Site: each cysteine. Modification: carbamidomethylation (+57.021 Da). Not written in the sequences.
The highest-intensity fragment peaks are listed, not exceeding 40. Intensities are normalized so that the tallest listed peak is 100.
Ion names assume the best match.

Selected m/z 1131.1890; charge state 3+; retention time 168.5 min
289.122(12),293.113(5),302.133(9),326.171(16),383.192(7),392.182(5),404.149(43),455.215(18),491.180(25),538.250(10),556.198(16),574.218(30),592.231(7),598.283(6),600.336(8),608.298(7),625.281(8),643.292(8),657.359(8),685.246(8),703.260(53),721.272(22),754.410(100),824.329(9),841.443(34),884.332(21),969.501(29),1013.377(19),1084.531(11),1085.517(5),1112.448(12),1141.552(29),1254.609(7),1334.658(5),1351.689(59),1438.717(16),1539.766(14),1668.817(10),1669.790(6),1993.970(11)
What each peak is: 289.12 b2, 293.11 int(EY), 302.13 int(VDS), 326.17 int(PEV), 383.19 int(PLGD), 392.18 int(YEV), 404.15 b3, 455.22 int(PEVE), 491.18 b4, 574.22 b5-H2O, 592.23 b5, 600.34 y5, 643.29 int(PEVETS), 657.36 y6, 703.26 b6-H2O, 721.27 b6, 754.41 y7, 841.44 y8, 884.33 b7, 969.50 y10, 1013.38 b8, 1084.53 y11, 1112.45 b9, 1141.55 y12, 1334.66 y14-NH3, 1351.69 y14, 1438.72 y15, 1539.77 y16, 1668.82 y17, 1993.97 y20
Top candidate: (ac)-M(ox)VDSTEYEVASQPEVETSPLGDGASPGPEQVK
Match probability: 0.99
Molecular formula: C143H223N35O58S; Theoretical neutral mass: 3390.5297 Da; Precursor mass error: +4.6 ppm; Share of listed intensity explained: 89%; Backbone bonds with an ion: 20 of 31; Protein match: Y+L amino acid transporter 1 (SLC7A7, Q9UM01); Measured neutral mass: 3390.545 Da

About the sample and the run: Sample species: Homo sapiens. Experimental condition: material: cell line; strain: COV318. The proteins had been digested by trypsin. The fragmentation method was HCD.